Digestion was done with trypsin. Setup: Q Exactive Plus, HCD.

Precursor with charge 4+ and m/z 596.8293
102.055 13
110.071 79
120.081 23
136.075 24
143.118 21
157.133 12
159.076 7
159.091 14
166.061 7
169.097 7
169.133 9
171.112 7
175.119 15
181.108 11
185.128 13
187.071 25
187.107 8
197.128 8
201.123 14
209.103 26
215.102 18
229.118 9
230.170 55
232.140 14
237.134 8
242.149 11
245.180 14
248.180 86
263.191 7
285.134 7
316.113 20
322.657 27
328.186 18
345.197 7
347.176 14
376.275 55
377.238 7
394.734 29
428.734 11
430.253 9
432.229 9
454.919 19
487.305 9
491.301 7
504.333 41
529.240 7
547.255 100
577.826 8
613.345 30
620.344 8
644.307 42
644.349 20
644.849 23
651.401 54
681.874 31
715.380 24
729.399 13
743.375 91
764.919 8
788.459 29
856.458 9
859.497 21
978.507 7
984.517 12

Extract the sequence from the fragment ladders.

Given a precursor m/z of 596.8293 and a charge of 4+, the neutral mass equals 2383.288 Da.

We read the y series from the C-terminus, starting from water plus a proton (19.018):
y1 376.275: +357.257 = K(+229.16)
y2 504.333: +128.058 = Q
y3 651.401: +147.068 = F
y4 788.459: +137.058 = H
y5 859.497: +71.038 = A
MH+ minus the last y ion: 1524.80 = an open gap

b ions: N-terminus first, starting mass one proton (1.007):
b1 345.197: +344.190 = D with the terminal +229.16
b2 432.229: +87.032 = S
b3 547.255: +115.026 = D
b4 644.307: +97.052 = P
b5 743.375: +99.068 = V
b6 856.458: +113.083 = L/I
b? 984.517: +128.059 = possibly Q, or A + G (order not shown)

Joining the ladders at b 984.517 and y 859.497: 541.29 = an open gap

Putting the steps together: [+229.1629]-DSDPVL[128.059][541.29]AHFQK[+229.1629]. This is not a full sequence. Mass does not tell L from I, so L stands for either.

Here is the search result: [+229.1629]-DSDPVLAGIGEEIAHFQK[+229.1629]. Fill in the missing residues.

128.059: AG, 128.059 by calculation
541.29: IGEEI, 541.275 by calculation
Whole peptide: calculated 2383.279 Da, measured 2383.288.

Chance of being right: 90%
Peak assignments:
m/z 547.255: b3
m/z 743.375: b5
m/z 110.071: imm(H)
m/z 376.275: y1
m/z 230.170: intact tag
m/z 651.401: y3
m/z 644.307: b4
m/z 504.333: y2
m/z 613.345: y15+++
m/z 394.734: y4++
m/z 788.459: y4
m/z 209.103: internal-AH
m/z 187.071: internal-GE
m/z 715.380: a5
m/z 644.849: y9++ isotope
m/z 120.081: imm(F)
m/z 143.118: internal-GI-CO
m/z 859.497: y5
m/z 316.113: internal-GEE
m/z 644.349: y9++
m/z 102.055: imm(E)
m/z 729.399: y11++
m/z 185.128: internal-LA
m/z 984.517: b8
m/z 157.133: internal-LA-CO
m/z 242.149: internal-LAG
m/z 181.108: internal-AH-CO
m/z 487.305: y2-NH3
m/z 856.458: b6
m/z 430.253: y5++
m/z 432.229: b2
m/z 169.133: internal-PV-CO
m/z 764.919: y12++
m/z 197.128: internal-PV
m/z 285.134: internal-HF
m/z 345.197: b1
m/z 171.112: internal-GI
m/z 529.240: b3-H2O
m/z 159.076: internal-GE-CO